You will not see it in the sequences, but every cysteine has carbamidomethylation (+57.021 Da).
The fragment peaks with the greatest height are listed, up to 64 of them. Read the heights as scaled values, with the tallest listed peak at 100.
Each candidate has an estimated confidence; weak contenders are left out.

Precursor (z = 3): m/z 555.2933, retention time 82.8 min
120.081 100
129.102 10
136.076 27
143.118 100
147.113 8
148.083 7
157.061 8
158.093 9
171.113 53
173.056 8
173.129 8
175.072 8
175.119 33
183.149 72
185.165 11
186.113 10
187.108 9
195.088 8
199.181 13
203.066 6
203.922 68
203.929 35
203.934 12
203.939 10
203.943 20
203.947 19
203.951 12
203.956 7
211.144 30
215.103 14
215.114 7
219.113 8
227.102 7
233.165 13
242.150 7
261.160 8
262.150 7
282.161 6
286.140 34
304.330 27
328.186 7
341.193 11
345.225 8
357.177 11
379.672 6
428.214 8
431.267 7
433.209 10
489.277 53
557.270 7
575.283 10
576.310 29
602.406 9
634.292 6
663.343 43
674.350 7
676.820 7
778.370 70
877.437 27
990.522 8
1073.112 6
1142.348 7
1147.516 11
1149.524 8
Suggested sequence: AVADVAFIVDSSGSIGR [50%]; or AVADVAFLVDSSGSIGR [50%]
Matched peaks under the best match: 143.118 (a2), 120.081 (imm F), 778.370 (y8), 171.113 (b2), 489.277 (y5), 663.343 (y7), 286.140 (internal-VAD), 175.119 (y1), 576.310 (y6), 877.437 (y9), 215.103 (internal-DV), 233.165 (internal-FI-CO), 357.177 (b4), 433.209 (internal-DVAF), 187.108 (internal-DV-CO), 158.093 (y1-NH3), 990.522 (y10), 219.113 (internal-AF), 175.072 (internal-SS), 345.225 (y3), 261.160 (internal-FI), 157.061 (internal-SS-H2O), 215.114 (y2-NH3), 328.186 (internal-IVD), 242.150 (b3), 674.350 (b7), 431.267 (internal-VAFI), 203.066 (internal-DS)

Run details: Protease: trypsin. Acquisition was done on Q Exactive.